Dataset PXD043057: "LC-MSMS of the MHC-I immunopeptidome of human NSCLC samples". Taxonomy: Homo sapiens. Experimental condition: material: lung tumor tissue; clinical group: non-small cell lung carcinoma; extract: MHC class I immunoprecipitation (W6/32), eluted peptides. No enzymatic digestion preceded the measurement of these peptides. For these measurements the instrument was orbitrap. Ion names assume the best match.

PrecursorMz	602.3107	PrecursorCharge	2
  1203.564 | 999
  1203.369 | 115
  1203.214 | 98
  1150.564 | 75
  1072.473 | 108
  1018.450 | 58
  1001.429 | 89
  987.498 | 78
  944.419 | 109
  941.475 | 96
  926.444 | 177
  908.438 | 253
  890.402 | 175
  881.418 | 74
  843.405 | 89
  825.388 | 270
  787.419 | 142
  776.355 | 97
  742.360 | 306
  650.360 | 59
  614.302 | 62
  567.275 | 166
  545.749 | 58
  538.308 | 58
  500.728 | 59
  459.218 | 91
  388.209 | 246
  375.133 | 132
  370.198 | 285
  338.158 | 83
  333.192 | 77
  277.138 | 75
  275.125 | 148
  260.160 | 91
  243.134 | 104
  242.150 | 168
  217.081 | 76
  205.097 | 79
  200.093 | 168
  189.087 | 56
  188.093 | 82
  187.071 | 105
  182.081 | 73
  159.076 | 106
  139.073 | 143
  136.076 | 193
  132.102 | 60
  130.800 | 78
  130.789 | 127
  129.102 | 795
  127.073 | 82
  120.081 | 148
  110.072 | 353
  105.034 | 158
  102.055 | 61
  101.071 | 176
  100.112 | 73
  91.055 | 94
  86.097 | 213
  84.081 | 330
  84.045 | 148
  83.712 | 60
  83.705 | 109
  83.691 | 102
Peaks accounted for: 132.10 y1, 260.16 y2, 275.13 b2, 388.21 b3, 614.30 b5, 742.36 b6, 843.41 b7, 242.15 y2-H2O, 243.13 y2-NH3, 370.20 b3-H2O, 926.44 b8-H2O, 459.22 internal-QTTQ, 84.05 imm E-H2O, 86.10 imm L/I, 101.07 imm Q, 102.06 imm E, 110.07 imm H
Proposed peptide: HHIPEQTTQL
Certainty: 0.99
Modifications: none
Formula: C52H82N16O17
Precursor error: +2.0 ppm
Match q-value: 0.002
Protein match: Vacuolar protein sorting-associated protein 11 homolog (VPS11, Q9H270)
Measured neutral mass: 1202.607 Da
Order taken from the database: P4-E5